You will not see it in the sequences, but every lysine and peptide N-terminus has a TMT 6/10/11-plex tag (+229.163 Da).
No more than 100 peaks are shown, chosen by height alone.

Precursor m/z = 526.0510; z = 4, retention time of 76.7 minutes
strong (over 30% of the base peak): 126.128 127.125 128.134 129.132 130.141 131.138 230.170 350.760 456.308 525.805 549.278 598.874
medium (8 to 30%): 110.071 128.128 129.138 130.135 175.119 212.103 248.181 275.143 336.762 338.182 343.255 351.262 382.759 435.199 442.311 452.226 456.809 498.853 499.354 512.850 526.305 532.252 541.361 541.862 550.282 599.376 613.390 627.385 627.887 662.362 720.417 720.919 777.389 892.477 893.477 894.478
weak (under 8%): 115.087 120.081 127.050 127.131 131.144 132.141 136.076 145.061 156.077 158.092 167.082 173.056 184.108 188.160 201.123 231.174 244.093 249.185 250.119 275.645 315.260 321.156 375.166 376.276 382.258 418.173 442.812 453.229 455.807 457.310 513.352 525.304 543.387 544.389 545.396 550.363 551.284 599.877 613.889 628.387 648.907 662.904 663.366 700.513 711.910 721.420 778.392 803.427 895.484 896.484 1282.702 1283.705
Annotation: 126.128 reporter ion; 127.125 reporter ion; 127.131 reporter ion; 128.128 reporter ion; 128.134 reporter ion; 129.132 reporter ion; 129.138 reporter ion; 130.135 reporter ion; 130.141 reporter ion; 131.138 reporter ion; 131.144 reporter ion; 132.141 reporter ion 13C; 136.076 imm(Y); 145.061 int GN[Deamidated]-CO; 158.092 y1-NH3; 173.056 int GN[Deamidated]; 175.119 y1; 184.108 int PN-CO; 212.103 int PN; 230.170 cleaved tag; 231.174 cleaved tag 13C; 244.093 int N[Deamidated]GA; 275.143 y4 2+; 275.645 y4 2+ 13C; 315.260 a1; 321.156 y2-NH3; 338.182 y2; 343.255 b1; 350.760 b2 2+; 351.262 b2 2+ 13C; 375.166 int PNY; 435.199 y3-NH3; 452.226 y3; 453.229 y3 13C; 456.308 b4 2+; 456.809 b4 2+ 13C; 457.310 b4 2+ 13C2; 512.850 b5 2+; 513.352 b5 2+ 13C; 532.252 y4-NH3; 541.361 b6 2+; 541.862 b6 2+ 13C; 549.278 y4; 550.282 y4 13C; 551.284 y4 13C2; 598.874 b7 2+; 599.376 b7 2+ 13C; 599.877 b7 2+ 13C2; 627.385 b8 2+; 627.887 b8 2+ 13C; 628.387 b8 2+ 13C2; 662.362 y5; 662.904 b9 2+; 663.366 y5 13C; 700.513 b2; 711.910 b10-NH3 2+; 720.417 b10 2+; 720.919 b10 2+ 13C; 721.420 b10 2+ 13C2; 777.389 y6; 778.392 y6 13C
Top hit: LKPNLGN[Deamidated]GADLPNYR (99%)
Error: +0.7 ppm | Intensity explained: 78% | Bond coverage: 13 of 14 | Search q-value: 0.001 | Protein's organism: Homo sapiens

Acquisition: Biological source: Homo sapiens. The study asks how homozygous knockout of HBB in the human erythroid progenitor cell line HUDEP2 leads to up-regulation of HBG1/2 (fetal globin). Wild-type and HBB-knockout cells (three biological replicates each) were compared by ATAC-seq, RNA-seq, TMT-labelled proteomics and TiO2-enriched phosphoproteomics. The sample: strain: HUDEP2; material: cells; mixed conditions: wild type and HBB knockout. The protease here was trypsin. Fragmentation was carried out by HCD, with LTQ Orbitrap as the instrument.